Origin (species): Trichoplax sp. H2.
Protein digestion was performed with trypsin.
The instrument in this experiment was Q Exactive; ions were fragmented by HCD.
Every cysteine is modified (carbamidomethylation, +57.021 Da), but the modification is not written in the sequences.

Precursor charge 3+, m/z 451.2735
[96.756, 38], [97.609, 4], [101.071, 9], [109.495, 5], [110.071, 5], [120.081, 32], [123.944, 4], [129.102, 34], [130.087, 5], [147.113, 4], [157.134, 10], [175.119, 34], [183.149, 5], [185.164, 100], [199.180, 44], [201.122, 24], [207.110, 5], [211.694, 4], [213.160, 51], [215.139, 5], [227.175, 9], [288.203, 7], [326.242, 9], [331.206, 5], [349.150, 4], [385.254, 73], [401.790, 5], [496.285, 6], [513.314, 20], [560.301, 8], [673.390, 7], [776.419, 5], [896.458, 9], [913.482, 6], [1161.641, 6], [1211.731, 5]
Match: LVLIANNTQPIR
P(correct): 0.99
Calculated monoisotopic mass: 1350.7983 Da; Error: +0.2 ppm; Source protein: Large ribosomal subunit protein eL30 (TRIADDRAFT_64110, B3S295); Protein positions: 45-56; Measured neutral mass: 1350.799 Da
Fragment ions:
* 185.164 = a2
* 385.254 = y3
* 213.160 = b2
* 199.180 = LI-CO internal
* 175.119 = y1
* 513.314 = y4
* 326.242 = b3
* 227.175 = LI internal
* 896.458 = y8-NH3
* 101.071 = imm Q
* 288.203 = y2
* 913.482 = y8
* 496.285 = y4-NH3